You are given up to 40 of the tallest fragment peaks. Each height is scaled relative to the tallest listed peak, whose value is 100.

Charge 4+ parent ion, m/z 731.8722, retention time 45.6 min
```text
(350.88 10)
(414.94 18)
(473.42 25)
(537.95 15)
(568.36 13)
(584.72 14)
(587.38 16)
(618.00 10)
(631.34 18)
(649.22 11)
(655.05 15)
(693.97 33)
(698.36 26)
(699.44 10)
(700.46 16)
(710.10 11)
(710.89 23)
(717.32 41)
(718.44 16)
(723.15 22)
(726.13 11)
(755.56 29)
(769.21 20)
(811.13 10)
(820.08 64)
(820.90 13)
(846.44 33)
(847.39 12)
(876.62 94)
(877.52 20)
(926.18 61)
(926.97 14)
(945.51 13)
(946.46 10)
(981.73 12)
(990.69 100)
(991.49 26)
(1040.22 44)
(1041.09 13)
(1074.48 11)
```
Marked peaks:
698.36 y11++
755.56 y12++
820.08 y13++
876.62 y14++
926.18 y15++
990.69 y16++
1040.22 y17++
693.97 y17+++
631.34 b4+
846.44 b6+
945.51 b7+
1074.48 b8+
700.46 b5-H2O+
584.72 y14+++ or y10++
847.39 b6+ 13C
Possible peptides:
  [TMT6plex]-SISNSQVEVLENC[Nethylmaleimide]GHSVVMERPR: very likely
Mods: a TMT 6/10/11-plex tag on the N-terminus and N-ethylmaleimide on C13
Mass error: +3.9 ppm
Share of listed intensity explained: 58%
Bond coverage: 8 of 22
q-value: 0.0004
Stretches of unproven order: S1-N4, S5-Q6, C13-R23

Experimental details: Source organism: Mus musculus. Cleavage enzyme: trypsin. Fragmentation: CID; instrument: LTQ Orbitrap Velos. Fragment m/z values are accurate only to about 0.5.